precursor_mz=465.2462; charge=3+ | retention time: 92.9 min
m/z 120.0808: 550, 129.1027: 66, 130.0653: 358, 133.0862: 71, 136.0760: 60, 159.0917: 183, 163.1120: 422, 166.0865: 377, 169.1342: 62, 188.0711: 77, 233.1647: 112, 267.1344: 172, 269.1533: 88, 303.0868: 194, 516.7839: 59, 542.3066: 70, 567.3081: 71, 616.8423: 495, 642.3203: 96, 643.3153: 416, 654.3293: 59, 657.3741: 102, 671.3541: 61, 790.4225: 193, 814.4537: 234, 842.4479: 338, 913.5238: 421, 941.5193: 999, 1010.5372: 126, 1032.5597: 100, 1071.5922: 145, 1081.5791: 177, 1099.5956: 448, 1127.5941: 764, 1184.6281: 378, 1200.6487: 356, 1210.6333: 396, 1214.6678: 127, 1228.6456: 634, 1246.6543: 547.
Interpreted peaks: y1 at 166.0865, y2 at 267.1344, b7 at 842.4479, b8 at 941.5193, b9 at 1127.5941, b10 at 1228.6456, b10-H2O at 1210.6333, a7 at 814.4537, a8 at 913.5238, a9 at 1099.5956, a10 at 1200.6487, immonium F at 120.0808, immonium W at 159.0917
Matches:
1. RSREEALVWTF (good)
Modified residues: none; Chemical formula: C63H96N18O18; Explained intensity: 55%; Bonds covered: 4 of 10; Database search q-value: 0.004; Taxon: Homo sapiens; Neutral mass: 1392.717 Da

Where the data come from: The sample material stems from Homo sapiens. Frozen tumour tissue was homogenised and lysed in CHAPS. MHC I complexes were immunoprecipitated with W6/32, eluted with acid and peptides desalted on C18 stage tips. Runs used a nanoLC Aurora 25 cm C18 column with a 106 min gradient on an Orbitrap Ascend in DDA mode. Conditions of this sample: material: primary tumor tissue (colon); clinical group: colorectal adenocarcinoma; extract: HLA class I peptides (W6/32 immunoprecipitation). The peptides were not produced by a protease digestion step. Mass spectrometer used: Orbitrap Ascend.